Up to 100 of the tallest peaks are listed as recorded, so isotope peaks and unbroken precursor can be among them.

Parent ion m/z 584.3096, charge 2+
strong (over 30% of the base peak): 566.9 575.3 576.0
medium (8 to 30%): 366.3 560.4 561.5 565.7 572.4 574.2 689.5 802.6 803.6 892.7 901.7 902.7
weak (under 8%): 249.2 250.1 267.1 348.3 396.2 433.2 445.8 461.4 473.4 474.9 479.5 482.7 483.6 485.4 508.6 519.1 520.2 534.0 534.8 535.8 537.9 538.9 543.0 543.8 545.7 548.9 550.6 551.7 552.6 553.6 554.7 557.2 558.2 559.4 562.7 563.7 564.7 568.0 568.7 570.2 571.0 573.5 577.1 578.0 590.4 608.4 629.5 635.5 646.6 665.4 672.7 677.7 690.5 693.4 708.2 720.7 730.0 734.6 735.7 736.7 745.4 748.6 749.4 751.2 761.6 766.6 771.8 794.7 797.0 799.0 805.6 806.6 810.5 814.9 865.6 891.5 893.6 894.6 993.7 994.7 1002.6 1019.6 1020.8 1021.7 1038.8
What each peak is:
473.4  y4
560.4  y5
689.5  y6
802.6  y7
901.7  y8
267.1  b2
366.3  b3
479.5  b4
608.4  b5
766.6  b7
865.6  b8
993.7  b9
1020.8  y9-18
249.2  b2-18
348.3  b3-18
461.4  b4-18
590.4  b5-18
575.3  precursor-18^2+
690.5  y6 13C
902.7  y8 13C
994.7  b9 13C
Peptide: EHVIESAVQR
P(correct): 99%
Modified residues: none
Formula: C49H82N16O17
Share of listed intensity explained: 40%
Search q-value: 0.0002
Neutral mass: 1166.605 Da
Order not fixed by the main ion series: E1-H2

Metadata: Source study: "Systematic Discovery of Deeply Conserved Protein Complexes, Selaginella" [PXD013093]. Derived from Selaginella moellendorffii. The sample: run type: fraction series; material: green tissue; extract: native protein extract, size exclusion chromatography; fraction: SEC fraction 12. Enzyme: trypsin. MS/MS acquired on Orbitrap Fusion Lumos. Low-resolution MS/MS; allow 0.5 m/z on fragment masses.